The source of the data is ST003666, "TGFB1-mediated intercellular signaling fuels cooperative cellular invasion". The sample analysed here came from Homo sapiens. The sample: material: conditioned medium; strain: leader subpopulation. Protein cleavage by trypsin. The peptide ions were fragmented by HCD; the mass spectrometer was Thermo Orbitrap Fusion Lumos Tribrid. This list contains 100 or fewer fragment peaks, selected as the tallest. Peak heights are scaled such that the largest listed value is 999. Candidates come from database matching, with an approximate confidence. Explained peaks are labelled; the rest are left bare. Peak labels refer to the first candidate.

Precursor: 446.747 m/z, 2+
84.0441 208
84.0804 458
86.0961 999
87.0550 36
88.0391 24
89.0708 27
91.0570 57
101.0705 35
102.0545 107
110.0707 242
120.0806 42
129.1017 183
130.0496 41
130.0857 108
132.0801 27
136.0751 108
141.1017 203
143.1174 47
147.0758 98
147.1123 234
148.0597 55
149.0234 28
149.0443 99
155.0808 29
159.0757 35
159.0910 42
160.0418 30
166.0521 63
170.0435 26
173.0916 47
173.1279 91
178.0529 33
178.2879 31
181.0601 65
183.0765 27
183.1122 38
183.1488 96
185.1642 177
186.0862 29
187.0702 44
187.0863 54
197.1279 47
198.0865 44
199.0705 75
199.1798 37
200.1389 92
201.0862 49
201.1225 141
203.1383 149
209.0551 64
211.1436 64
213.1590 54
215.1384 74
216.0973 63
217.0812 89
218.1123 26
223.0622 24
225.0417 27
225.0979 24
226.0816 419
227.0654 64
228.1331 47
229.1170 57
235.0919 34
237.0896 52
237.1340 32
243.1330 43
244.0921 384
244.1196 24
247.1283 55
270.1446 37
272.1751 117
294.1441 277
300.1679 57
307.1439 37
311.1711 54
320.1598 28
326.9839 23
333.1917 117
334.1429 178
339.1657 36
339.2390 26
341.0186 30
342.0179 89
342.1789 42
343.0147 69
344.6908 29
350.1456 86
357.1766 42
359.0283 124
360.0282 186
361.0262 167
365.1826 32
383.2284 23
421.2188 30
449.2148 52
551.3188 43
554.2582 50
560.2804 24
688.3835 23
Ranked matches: no confident match
Measured neutral mass: 891.479 Da